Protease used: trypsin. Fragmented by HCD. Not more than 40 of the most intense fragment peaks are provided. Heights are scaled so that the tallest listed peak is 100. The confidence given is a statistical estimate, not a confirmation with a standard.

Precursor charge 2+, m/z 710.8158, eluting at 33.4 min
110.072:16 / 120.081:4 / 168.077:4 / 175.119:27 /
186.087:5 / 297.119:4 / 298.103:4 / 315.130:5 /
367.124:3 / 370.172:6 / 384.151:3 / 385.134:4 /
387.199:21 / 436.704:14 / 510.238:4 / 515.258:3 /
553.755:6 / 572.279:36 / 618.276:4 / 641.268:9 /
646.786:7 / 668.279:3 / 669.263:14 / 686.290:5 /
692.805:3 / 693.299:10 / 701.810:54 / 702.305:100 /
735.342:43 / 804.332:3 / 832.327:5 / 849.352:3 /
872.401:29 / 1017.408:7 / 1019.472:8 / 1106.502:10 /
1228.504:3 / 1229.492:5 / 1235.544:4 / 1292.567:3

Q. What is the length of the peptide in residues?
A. 12 residues in total.

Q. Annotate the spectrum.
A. 175.12 is y1 +R | 387.20 is y3 +PD | 515.26 is y4 +Q | 572.28 is y5 +G | 735.34 is y6 +Y | 872.40 is y7 +H | 436.70 is y7^2 | 1019.47 is y8 +F | 510.24 is y8^2 | 1106.50 is y9 +S | 553.76 is y9^2 | 1235.54 is y10 +Q[+0.9840] | 618.28 is y10^2 | 1292.57 is y11 +G | 646.79 is y11^2 | 186.09 is b2 +QG | 315.13 is b3 +Q[+0.9840] | 686.29 is b6 +SFH | 849.35 is b7 +Y | 370.17 is y3-NH3 | 168.08 is b2-H2O | 297.12 is b3-H2O | 298.10 is b3-NH3 | 384.15 is b4-H2O | 385.13 is b4-NH3 | 668.28 is b6-H2O | 669.26 is b6-NH3 | 832.33 is b7-NH3 | 1017.41 is b9-NH3 | 1228.50 is b11-H2O | 1229.49 is b11-NH3 | 701.81 is precursor-H2O^2 | 702.31 is precursor-NH3^2 | 110.07 is immonium H | 120.08 is immonium F

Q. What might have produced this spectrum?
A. QGQ[+0.9840]SFHYGQPDR
Estimated probability: 99%